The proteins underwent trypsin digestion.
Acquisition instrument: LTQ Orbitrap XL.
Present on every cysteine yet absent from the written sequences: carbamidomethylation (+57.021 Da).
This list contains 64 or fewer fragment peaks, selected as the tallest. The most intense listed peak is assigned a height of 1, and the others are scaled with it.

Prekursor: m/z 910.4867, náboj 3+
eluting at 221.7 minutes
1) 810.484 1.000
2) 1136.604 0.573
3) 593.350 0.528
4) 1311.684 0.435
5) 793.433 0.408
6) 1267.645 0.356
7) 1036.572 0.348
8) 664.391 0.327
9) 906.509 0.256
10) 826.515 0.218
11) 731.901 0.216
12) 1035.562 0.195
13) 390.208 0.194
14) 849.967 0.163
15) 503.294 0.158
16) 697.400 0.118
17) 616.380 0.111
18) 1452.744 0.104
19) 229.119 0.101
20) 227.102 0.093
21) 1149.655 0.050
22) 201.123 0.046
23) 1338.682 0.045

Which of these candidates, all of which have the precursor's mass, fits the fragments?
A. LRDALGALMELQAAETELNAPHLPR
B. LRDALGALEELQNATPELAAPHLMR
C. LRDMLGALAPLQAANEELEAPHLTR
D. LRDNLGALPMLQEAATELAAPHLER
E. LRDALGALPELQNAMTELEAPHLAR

Answer: E
Matched fragment ions of the b and y series: 3 for A, 2 for B, 0 for C, 4 for D and 14 for E.

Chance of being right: 0.99
Assigned peaks:
227.102 internal PE
593.350 y5
664.391 y6
697.400 b7
731.901 b14²⁺
793.433 y7
810.484 b8
906.509 y8
1035.562 y9
1036.572 b10
1136.604 y10
1149.655 b11
1267.645 y11
1338.682 y12
1452.744 y13